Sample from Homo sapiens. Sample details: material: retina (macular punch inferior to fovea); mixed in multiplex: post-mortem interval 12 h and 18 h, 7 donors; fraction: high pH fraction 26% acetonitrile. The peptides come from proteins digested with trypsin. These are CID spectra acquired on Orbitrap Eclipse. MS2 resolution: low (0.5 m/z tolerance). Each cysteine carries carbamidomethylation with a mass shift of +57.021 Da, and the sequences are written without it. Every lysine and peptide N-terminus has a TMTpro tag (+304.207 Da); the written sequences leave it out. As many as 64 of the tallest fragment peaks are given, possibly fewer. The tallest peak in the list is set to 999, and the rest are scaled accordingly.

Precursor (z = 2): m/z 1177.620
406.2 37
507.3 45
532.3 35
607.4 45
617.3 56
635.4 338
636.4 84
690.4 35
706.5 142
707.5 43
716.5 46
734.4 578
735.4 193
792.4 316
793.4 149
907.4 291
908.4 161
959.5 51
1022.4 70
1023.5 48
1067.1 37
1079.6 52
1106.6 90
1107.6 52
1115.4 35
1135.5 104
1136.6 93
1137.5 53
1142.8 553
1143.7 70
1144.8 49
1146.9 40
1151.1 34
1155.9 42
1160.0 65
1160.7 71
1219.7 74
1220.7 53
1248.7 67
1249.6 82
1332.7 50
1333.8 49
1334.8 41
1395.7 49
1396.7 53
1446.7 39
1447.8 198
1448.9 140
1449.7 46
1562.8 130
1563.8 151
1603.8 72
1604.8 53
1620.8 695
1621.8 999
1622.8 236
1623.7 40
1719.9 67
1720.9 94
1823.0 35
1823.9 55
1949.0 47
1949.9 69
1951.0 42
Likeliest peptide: TTQVPQFILDDFIQNDR, almost certain
Molecular formula: C99[13C]7H165N25[15N]2O33
Intensity explained: 64%
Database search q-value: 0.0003
Taxon: Homo sapiens
Precursor neutral mass: 2353.225 Da
What each peak is: b1 at 406.2 | b2 at 507.3 | y4 at 532.3 | a3 at 607.4 | b3-18 at 617.3 | b3 at 635.4 | b3 13C at 636.4 | a4 at 706.5 | b4-18 at 716.5 | b4 at 734.4 | b4 13C at 735.4 | y6 at 792.4 | y6 13C at 793.4 | y7 at 907.4 | y7 13C at 908.4 | b6 at 959.5 | y8 at 1022.4 | y8 13C at 1023.5 | b7 at 1106.6 | b7 13C at 1107.6 | y9 at 1135.5 | y9 13C at 1136.6 | b8 at 1219.7 | b8 13C at 1220.7 | y10 at 1248.7 | b9 at 1332.7 | b9 13C at 1333.8 | y11 at 1395.7 | y11 13C at 1396.7 | b10 at 1447.8 | b10 13C at 1448.9 | b11 at 1562.8 | b11 13C at 1563.8 | y13-17 at 1603.8 | y13-17 13C at 1604.8 | y13 at 1620.8 | y14 at 1719.9 | b13 at 1823.0 | y16 at 1949.0 | y16 13C at 1949.9